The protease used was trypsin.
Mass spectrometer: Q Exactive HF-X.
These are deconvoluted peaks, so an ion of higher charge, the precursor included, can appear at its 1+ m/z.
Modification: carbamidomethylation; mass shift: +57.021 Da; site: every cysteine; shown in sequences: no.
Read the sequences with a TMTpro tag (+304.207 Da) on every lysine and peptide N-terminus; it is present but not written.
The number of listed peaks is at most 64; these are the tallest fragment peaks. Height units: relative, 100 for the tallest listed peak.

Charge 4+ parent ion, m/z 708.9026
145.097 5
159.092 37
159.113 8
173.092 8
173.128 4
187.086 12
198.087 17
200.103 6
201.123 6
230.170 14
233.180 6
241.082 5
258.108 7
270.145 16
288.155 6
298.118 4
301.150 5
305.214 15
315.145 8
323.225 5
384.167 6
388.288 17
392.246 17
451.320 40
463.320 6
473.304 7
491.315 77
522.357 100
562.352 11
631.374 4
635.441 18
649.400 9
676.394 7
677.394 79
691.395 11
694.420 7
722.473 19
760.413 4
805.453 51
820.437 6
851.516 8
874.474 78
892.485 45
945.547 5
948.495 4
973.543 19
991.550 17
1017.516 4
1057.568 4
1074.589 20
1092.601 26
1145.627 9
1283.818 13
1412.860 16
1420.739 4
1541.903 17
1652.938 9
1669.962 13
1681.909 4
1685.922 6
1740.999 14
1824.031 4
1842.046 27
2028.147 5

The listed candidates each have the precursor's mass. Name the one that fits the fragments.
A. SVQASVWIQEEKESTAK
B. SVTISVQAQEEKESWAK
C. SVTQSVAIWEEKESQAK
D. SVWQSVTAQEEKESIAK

The answer is SVWQSVTAQEEKESIAK, option D. b and y ions matched in the spectrum: 4 for A, 4 for B, 4 for C and 20 for D.

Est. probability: 99%
Assignments: 451.320 = y1; 522.357 = y2; 635.441 = y3; 722.473 = y4; 851.516 = y5; 1283.818 = y6; 1412.860 = y7; 1541.903 = y8; 1669.962 = y9; 1740.999 = y10; 1842.046 = y11; 2028.147 = y13; 392.246 = b1; 491.315 = b2; 677.394 = b3; 805.453 = b4; 892.485 = b5; 991.550 = b6; 1092.601 = b7; 1420.739 = b10; 1652.938 = y9-NH3; 1824.031 = y11-H2O; 473.304 = b2-H2O; 874.474 = b5-H2O; 973.543 = b6-H2O; 1074.589 = b7-H2O; 1145.627 = b8-H2O; 463.320 = a2; 649.400 = a3; 145.097 = TA-CO internal; 173.092 = TA internal; 173.128 = VT-CO internal; 200.103 = AQ internal; 201.123 = VT internal; 258.108 = QE internal; 270.145 = SVT-H2O internal; 288.155 = SVT internal; 301.150 = TAQ internal; 315.145 = WQ internal; 562.352 = EK internal; 691.395 = EEK internal; 820.437 = EEKE internal; 159.092 = imm W; 305.214 = whole tag